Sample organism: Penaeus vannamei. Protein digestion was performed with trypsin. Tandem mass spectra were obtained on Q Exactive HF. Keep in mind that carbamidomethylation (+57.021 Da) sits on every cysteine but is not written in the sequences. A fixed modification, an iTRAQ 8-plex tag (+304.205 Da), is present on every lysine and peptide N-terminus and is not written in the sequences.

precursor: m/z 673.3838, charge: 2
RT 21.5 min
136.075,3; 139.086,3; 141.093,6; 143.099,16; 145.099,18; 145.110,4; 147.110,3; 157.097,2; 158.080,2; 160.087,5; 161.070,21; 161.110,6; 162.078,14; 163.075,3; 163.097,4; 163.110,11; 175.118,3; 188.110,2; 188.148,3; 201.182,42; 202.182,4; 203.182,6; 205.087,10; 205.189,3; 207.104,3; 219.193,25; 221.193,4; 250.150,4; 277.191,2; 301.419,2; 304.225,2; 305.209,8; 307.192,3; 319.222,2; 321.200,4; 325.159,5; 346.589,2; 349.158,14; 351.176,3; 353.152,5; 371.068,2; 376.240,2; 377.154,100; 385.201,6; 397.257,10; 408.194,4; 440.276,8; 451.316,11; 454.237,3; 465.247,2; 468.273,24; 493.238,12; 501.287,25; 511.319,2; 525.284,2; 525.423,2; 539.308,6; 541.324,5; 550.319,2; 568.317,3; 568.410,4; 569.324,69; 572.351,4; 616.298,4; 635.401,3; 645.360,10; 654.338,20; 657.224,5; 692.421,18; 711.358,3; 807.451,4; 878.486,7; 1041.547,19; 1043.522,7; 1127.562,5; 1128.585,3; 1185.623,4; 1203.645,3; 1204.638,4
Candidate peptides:
- YADGPSK, probability 95%
Calculated monoisotopic mass: 1344.7499 Da
Mass error: +2.3 ppm
Cleavages seen: 5 of 6
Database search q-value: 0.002
From protein: Phosphoglycerate mutase (C7M84_013057, A0A3R7LY50)
Location: 194-200
Protein's organism: Penaeus vannamei
Order taken from the database: P5-S6
Annotation: 451.316: y1 | 635.401: y3 | 692.421: y4 | 807.451: y5 | 878.486: y6 | 468.273: b1 | 539.308: b2 | 654.338: b3 | 711.358: b4 | 440.276: a1 | 511.319: a2 | 136.075: Y immonium | 305.209: tag ion